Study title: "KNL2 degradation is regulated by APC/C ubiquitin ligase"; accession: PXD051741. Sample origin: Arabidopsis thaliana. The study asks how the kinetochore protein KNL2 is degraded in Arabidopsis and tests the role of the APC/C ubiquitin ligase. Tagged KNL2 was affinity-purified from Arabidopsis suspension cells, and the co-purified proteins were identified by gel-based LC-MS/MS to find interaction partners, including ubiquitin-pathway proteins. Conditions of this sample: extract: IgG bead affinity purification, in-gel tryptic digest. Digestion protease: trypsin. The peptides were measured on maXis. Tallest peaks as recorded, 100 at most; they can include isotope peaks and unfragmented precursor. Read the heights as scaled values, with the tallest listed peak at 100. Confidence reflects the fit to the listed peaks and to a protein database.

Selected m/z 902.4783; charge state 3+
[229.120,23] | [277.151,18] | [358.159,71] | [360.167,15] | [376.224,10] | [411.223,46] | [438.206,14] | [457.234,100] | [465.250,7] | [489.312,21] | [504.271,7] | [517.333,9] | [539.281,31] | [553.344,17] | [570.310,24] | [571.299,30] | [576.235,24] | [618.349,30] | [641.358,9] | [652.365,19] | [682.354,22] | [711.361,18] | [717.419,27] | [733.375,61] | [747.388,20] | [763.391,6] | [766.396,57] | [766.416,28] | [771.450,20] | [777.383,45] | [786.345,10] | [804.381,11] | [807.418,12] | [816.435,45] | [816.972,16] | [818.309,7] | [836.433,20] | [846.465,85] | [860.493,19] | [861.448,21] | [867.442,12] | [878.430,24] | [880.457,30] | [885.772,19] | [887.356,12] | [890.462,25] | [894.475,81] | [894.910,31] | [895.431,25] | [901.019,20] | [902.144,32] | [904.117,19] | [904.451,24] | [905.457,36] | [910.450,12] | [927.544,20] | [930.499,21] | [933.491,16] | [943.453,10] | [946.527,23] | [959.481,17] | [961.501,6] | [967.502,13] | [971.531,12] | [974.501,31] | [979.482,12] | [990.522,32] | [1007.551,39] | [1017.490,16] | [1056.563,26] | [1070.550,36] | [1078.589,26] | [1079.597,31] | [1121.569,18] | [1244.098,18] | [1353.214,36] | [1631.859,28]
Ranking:
* DIEVLYLVEPIDEVAIQNLQTYK, 99%
Precursor mass error: -3.0 ppm
Bonds covered: 15 of 22
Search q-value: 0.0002
Observed mass: 2704.413 Da
Peak annotations: {"229.12": "b2", "358.16": "b3", "376.22": "internal-VLY", "411.22": "y3", "457.23": "b4", "504.27": "y8++", "539.28": "y4", "570.31": "b5", "652.37": "y5", "711.36": "y12++", "733.38": "b6", "766.42": "y6", "807.42": "y14-H2O++", "816.44": "y14++", "846.47": "b7", "894.48": "y7", "930.50": "y16++", "990.52": "y8-NH3", "1007.55": "y8", "1056.56": "b9-H2O", "1078.59": "y9", "1079.60": "y9 isotope", "1353.21": "precursor++", "1631.86": "y14"}